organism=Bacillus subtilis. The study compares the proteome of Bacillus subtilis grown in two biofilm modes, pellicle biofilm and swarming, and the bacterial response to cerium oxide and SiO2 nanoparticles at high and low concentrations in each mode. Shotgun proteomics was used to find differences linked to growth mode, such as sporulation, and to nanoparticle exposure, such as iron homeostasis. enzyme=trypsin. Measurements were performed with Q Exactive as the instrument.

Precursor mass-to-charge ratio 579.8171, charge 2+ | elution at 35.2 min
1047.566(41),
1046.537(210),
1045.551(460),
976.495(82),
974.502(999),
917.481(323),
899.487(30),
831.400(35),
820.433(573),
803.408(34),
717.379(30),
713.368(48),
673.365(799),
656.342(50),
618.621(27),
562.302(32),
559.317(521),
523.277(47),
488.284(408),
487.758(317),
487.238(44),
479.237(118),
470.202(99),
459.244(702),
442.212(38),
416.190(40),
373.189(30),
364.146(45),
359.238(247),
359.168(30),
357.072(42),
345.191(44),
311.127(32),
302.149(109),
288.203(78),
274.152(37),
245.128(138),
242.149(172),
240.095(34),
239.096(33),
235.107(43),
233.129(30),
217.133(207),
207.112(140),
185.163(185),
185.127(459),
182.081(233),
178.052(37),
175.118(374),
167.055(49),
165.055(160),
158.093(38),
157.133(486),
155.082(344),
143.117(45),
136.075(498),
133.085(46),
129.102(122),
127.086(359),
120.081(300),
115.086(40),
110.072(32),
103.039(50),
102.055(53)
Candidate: IAGPFNAEALR
Assignment confidence: almost certain
Next best: none
PTMs: none | Molecular formula: C52H83N15O15 | Error: +0.3 ppm | Bond coverage: 10 of 10 | Protein: Bacillopeptidase F (bpr, P16397) | Precursor neutral mass: 1157.620 Da
Peak identities: 175.118 -> y1, 288.203 -> y2, 359.238 -> y3, 488.284 -> y4, 559.317 -> y5, 673.365 -> y6, 820.433 -> y7, 917.481 -> y8, 459.244 -> y8^2, 974.502 -> y9, 487.758 -> y9^2, 1045.551 -> y10, 523.277 -> y10^2, 185.127 -> b2, 242.149 -> b3, 158.093 -> y1-NH3, 656.342 -> y6-NH3, 803.408 -> y7-NH3, 899.487 -> y8-H2O, 479.237 -> y9-NH3^2, 157.133 -> a2, 127.086 -> int GP-CO, 155.082 -> int GP, 217.133 -> int PF-CO, 245.128 -> int PF, 302.149 -> int GPF, 359.168 -> int PFN, 416.190 -> int GPFN, 102.055 -> E immonium, 120.081 -> F immonium